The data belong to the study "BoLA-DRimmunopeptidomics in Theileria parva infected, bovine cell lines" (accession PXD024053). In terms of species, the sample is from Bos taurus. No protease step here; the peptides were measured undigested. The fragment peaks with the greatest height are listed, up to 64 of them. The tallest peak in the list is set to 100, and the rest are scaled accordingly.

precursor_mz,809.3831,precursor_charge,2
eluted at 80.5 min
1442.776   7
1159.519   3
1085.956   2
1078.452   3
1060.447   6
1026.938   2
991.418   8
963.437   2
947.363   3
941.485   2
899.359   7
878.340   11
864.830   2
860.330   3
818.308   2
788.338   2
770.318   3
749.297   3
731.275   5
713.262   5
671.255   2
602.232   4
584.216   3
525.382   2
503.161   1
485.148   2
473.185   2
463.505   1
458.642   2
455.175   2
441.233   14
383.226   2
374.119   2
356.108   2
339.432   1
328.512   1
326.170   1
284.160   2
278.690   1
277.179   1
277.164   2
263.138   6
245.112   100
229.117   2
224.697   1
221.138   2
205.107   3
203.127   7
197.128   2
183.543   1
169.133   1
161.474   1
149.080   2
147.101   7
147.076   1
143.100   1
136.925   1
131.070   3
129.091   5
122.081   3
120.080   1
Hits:
* EEDEVEFISVPVPE (99%)
Modifications: none | Formula: C72H108N14O28 | Mass error: +3.6 ppm | Bond coverage: 9 of 13 | Source protein: Integral membrane protein 2B (ITM2B, Q3T0P7) | Position in protein: 123-136 | Precursor neutral mass: 1616.752 Da | Order taken from the database: E1-D3, P11-V12, P13-E14
Annotation: 120.08 imm. F; 169.13 int VP-CO; 197.13 int VP; 229.12 int EV; 245.11 y2; 284.16 int SVP; 326.17 y3-H2O; 356.11 b3-H2O; 374.12 b3; 383.23 int SVPV; 441.23 y4; 473.19 int EDEV; 485.15 b4-H2O; 503.16 b4; 584.22 b5-H2O; 602.23 b5; 713.26 b6-H2O; 731.28 b6; 860.33 b7-H2O; 878.34 b7; 991.42 b8; 1060.45 b9-H2O; 1078.45 b9; 1159.52 b10-H2O